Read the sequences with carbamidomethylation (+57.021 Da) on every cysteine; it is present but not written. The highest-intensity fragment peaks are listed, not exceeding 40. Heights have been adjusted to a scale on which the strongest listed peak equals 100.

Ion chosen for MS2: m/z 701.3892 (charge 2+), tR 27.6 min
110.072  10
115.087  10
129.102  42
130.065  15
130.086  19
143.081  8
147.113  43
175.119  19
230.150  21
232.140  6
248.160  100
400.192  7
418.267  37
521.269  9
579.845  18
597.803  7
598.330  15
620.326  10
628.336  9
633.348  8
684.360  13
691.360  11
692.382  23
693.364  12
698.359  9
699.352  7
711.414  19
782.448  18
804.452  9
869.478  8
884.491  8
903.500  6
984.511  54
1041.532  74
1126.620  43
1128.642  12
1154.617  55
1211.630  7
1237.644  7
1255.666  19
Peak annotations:
147.113  y1
248.160  y2
418.267  y4
620.326  y6
691.360  y7
804.452  y8
579.845  y11(2+)
400.192  b4
598.330  b6
711.414  b7
782.448  b8
869.478  b9
984.511  b10
1041.532  b11
521.269  b11(2+)
1154.617  b12
1255.666  b13
628.336  b13(2+)
129.102  y1-H2O
130.086  y1-NH3
230.150  y2-H2O
1237.644  b13-H2O
1126.620  a12
692.382  precursor-H2O(2+)
Peptide candidates:
* AGDRVVLASDGITK (confidence 0.99)
Monoisotopic mass: 1400.7623 Da | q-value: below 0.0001 | Residues whose order the peaks leave open: A1-D3

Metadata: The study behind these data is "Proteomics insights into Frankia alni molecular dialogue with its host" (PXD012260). The material is from Frankia alni ACN14a. The digesting enzyme was trypsin. Instrument: Q Exactive.